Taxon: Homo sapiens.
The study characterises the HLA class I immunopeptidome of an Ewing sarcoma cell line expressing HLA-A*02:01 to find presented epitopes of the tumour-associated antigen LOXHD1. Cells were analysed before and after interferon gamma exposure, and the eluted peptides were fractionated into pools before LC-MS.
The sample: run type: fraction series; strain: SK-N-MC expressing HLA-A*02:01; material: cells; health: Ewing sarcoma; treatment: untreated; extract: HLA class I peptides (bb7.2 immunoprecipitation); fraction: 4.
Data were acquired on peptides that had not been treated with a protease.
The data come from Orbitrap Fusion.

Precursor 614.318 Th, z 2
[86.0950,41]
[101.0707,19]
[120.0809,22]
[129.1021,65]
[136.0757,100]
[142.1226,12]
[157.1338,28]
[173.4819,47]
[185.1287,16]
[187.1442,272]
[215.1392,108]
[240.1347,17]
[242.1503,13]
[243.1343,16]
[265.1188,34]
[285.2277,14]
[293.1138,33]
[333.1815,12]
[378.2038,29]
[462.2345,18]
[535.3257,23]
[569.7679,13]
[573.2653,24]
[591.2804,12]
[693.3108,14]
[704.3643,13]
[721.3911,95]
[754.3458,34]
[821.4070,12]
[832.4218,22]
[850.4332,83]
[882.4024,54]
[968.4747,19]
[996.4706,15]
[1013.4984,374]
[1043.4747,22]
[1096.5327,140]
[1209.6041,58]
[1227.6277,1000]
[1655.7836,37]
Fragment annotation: y4 at 535.3257; y6 +GE at 721.3911; y7 +E at 850.4332; y8 +Y at 1013.4984; b2 +TL at 215.1392; b3 +Y at 378.2038; b6 +EGE at 693.3108; b7 +K at 821.4070; b8 +F at 968.4747; b9 +Q at 1096.5327; y2-H2O at 242.1503; y2-NH3 at 243.1343; y6-NH3 at 704.3643; y7-H2O at 832.4218; y8-NH3 at 996.4706; a2 at 187.1442; precursor at 1227.6277; internal-YE-CO at 265.1188; internal-YE at 293.1138; internal-GEKF at 462.2345; imm L/I at 86.0950; imm Q at 101.0707; imm F at 120.0809; imm Y at 136.0757
Suggested sequence: TLYEGEKFQL
Match confidence: secure
Mods: none; Intensity explained: 84%; Backbone bonds with an ion: 7 of 9; Precursor neutral mass: 1226.621 Da